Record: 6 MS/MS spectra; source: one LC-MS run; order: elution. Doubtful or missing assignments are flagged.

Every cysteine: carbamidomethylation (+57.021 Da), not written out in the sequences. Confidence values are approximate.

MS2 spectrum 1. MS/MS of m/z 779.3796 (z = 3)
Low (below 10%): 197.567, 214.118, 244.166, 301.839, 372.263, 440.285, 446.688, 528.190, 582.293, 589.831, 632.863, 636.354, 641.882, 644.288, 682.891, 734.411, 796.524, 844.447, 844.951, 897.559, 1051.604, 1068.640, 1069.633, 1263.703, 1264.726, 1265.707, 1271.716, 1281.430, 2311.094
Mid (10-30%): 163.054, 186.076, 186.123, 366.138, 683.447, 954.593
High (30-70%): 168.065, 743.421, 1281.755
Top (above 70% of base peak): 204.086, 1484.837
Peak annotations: y2 +PK = 244.166, y3 +K = 372.263, y6 +PLT = 683.447, y7 +L = 796.524, y9 +GT = 954.593, y10 +N = 1068.640, b2 +NV = 214.118, y8-H2O++ = 440.285, y10-NH3 = 1051.604, b6-NH3 = 582.293, a2 = 186.123, ox HexNAc-2H2O = 168.065, ox HexNAc-H2O = 186.076, ox HexNAc = 204.086, ox HexHexNAc = 366.138, ox Hex2HexNAc = 528.190, Y2++ = 844.447, Y0 = 1281.755, Y1 = 1484.837
Candidate peptides:
* NVN[+1054.3700]GTLPLTKPK, 90%
PTMs: an N-glycan of composition HexNAc2Hex4 on N3
Elemental formula: C97H166N18O47
Error: +0.7 ppm
Explained intensity: 77%
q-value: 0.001

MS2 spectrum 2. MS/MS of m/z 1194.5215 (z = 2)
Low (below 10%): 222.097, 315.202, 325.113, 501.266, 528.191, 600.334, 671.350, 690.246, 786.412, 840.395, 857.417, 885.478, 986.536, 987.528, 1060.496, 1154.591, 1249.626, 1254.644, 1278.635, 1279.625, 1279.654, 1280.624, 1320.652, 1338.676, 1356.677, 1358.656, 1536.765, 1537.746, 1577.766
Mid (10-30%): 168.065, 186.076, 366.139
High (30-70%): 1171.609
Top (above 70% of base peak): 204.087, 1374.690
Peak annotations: y3 +PAK = 315.202, y5 +GE = 501.266, y6 +V = 600.334, y7 +W = 786.412, y8 +V = 885.478, y9 +T = 986.536, b6 = 671.350, b8 +GE = 857.417, b8-NH3 = 840.395, ox HexNAc-2H2O = 168.065, ox HexNAc-H2O = 186.076, ox HexNAc = 204.087, ox HexHexNAc = 366.139, ox Hex2HexNAc = 528.191, Y0 = 1171.609, Y1 = 1374.690, Y2 = 1577.766
Candidate peptides:
* N[+1216.4229]ATVWVGEPAK, 90%
PTMs: an N-glycan of composition HexNAc2Hex5 on N1
Elemental formula: C99H158N16O51
Error: +0.9 ppm
Explained intensity: 88%
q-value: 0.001

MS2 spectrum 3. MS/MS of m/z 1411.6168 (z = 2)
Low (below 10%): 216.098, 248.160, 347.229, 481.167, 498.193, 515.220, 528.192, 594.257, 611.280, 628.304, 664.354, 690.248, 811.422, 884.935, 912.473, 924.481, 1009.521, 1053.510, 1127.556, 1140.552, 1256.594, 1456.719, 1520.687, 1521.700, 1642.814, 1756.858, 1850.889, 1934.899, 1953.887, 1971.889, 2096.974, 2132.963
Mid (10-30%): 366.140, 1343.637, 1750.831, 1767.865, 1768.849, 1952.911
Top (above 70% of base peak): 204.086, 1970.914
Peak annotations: none
Candidate peptides: no reliable match

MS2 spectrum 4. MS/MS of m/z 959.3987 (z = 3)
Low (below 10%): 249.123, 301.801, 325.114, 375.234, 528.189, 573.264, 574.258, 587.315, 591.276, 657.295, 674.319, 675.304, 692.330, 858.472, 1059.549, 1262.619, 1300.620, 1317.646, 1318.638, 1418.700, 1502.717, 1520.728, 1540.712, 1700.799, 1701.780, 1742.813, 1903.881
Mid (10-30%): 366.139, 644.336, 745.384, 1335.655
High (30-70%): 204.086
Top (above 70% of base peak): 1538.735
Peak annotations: y3 +SIR = 375.234, y5 +PD = 587.315, y6 +G = 644.336, y7 +T = 745.384, y8 +L = 858.472, y10 +SN = 1059.549, b5 = 591.276, b6 +T = 692.330, b5-H2O = 573.264, b5-NH3 = 574.258, b6-H2O = 674.319, b6-NH3 = 675.304, a2 = 249.123, ox HexNAc = 204.086, ox HexHexNAc = 366.139, ox Hex2HexNAc = 528.189, Y0 = 1335.655, Y1 = 1538.735, Y3 = 1903.881
Candidate peptides:
* EFSN[+1540.5285]LTGPDSIR, 90%
PTMs: an N-glycan of composition HexNAc2Hex7 on N4
Elemental formula: C115H186N18O66
Error: -0.3 ppm
Explained intensity: 87%
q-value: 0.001

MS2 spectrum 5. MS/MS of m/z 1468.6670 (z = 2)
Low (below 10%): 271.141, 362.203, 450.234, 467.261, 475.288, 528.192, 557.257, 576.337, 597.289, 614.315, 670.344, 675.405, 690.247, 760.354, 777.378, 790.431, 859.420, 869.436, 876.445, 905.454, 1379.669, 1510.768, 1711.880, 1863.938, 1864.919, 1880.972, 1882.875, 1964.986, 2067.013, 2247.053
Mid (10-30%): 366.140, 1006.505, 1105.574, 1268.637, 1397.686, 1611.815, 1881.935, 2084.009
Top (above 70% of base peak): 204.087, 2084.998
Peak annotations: none
Candidate peptides: no peptide assigned

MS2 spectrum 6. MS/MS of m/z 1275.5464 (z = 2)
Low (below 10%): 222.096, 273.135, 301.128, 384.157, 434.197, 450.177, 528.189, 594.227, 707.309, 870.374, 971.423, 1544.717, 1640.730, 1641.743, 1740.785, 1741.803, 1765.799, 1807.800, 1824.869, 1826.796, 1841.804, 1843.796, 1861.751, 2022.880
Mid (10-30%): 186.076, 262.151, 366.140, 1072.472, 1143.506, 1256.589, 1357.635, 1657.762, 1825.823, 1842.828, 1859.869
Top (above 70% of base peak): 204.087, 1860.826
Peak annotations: y2 +SR = 262.151, y4 +GD = 434.197, y5 +C = 594.227, y6 +I = 707.309, y7 +Y = 870.374, y8 +T = 971.423, y9 +T = 1072.472, y10 +A = 1143.506, y11 +L = 1256.589, y12 +T = 1357.635, b2 +NW = 301.128, a2 = 273.135, ox HexNAc-H2O = 186.076, ox HexNAc = 204.087, ox HexHexNAc = 366.140, ox Hex2HexNAc = 528.189, Y0 = 1657.762, Y1 = 1860.826
Candidate peptides:
* N[+892.3172]WTLATTYICGDSR, 90%
PTMs: an N-glycan of composition HexNAc2Hex3 on N1
Elemental formula: C105H164N22O49S
Error: +1.7 ppm
Explained intensity: 77%
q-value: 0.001

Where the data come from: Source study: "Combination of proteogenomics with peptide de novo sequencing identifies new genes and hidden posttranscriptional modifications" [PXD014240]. The sample originates from Sordaria macrospora. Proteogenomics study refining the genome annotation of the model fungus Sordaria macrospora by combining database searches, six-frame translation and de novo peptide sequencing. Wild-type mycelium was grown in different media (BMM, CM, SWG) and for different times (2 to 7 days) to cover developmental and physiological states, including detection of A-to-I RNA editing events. Sample conditions: strain: R19027 (wild type); genotype: wild type; genome: PRJNA391581; material: mycelium; time: 7 days; medium: BMM liquid medium; method: trypsin digestion, pH 8. Protease: trypsin.